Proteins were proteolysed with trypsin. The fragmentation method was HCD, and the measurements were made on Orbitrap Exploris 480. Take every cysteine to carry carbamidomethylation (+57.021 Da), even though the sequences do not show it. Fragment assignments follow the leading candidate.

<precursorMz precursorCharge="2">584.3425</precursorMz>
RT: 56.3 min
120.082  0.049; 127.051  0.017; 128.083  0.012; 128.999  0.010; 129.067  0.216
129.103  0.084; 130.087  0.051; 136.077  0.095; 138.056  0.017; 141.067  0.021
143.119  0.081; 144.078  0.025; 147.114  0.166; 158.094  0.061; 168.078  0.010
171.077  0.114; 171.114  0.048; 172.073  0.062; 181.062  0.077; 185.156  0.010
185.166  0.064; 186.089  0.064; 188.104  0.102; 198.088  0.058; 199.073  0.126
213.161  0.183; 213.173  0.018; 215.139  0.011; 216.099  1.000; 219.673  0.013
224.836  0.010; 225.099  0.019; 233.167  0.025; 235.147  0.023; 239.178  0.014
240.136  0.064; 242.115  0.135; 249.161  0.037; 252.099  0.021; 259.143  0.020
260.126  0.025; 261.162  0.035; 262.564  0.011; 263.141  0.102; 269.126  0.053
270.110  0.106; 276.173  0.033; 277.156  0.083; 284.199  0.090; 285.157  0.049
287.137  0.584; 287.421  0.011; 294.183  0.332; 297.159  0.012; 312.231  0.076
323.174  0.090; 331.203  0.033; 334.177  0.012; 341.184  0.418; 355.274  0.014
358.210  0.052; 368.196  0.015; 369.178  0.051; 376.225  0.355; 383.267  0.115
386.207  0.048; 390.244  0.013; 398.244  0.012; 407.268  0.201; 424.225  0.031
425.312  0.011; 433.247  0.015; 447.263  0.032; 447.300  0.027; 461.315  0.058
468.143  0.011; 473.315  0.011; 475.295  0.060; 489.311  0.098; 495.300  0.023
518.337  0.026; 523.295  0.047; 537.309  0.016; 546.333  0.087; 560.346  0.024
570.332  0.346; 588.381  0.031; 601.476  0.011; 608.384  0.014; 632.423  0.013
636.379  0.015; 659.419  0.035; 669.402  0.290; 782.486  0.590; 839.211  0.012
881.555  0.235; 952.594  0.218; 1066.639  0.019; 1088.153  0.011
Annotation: 147.11 -> y1+, 294.18 -> y2+, 407.27 -> y3+, 570.33 -> y4+, 669.40 -> y5+, 782.49 -> y6+, 881.56 -> y7+, 952.59 -> y8+, 1066.64 -> y9+, 216.10 -> b2+, 287.14 -> b3+, 386.21 -> b4+, 129.10 -> y1-H2O+, 130.09 -> y1-NH3+, 276.17 -> y2-H2O+, 277.16 -> y2-NH3+, 390.24 -> y3-NH3+, 198.09 -> b2-H2O+, 199.07 -> b2-NH3+, 269.13 -> b3-H2O+, 270.11 -> b3-NH3+, 368.20 -> b4-H2O+, 369.18 -> b4-NH3+, 188.10 -> a2+, 259.14 -> a3+, 358.21 -> a4+, 143.12 -> int. AV-CO, 158.09 -> int. NA-CO, 171.11 -> int. AV, 185.17 -> int. VI-CO, 186.09 -> int. NA, 213.16 -> int. VI, 233.17 -> int. LF-CO, 235.15 -> int. VY-CO, 261.16 -> int. LF, 263.14 -> int. VY, 284.20 -> int. AVI, 285.16 -> int. NAV, 312.23 -> int. VIV, 376.23 -> int. IVY, 383.27 -> int. AVIV, 398.24 -> int. NAVI, 424.23 -> int. YLF, 475.30 -> int. VIVY, 489.31 -> int. IVYL, 523.30 -> int. VYLF, 120.08 -> Imm-F, 136.08 -> Imm-Y
Shortlist:
1. TNAVIVYLFK (prob. 0.99)
Mods: none | Theoretical neutral mass: 1166.6699 Da | Precursor error: +0.4 ppm | Matched intensity: 76% | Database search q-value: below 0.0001 | Observed mass: 1166.670 Da | Order not shown by the fragments: none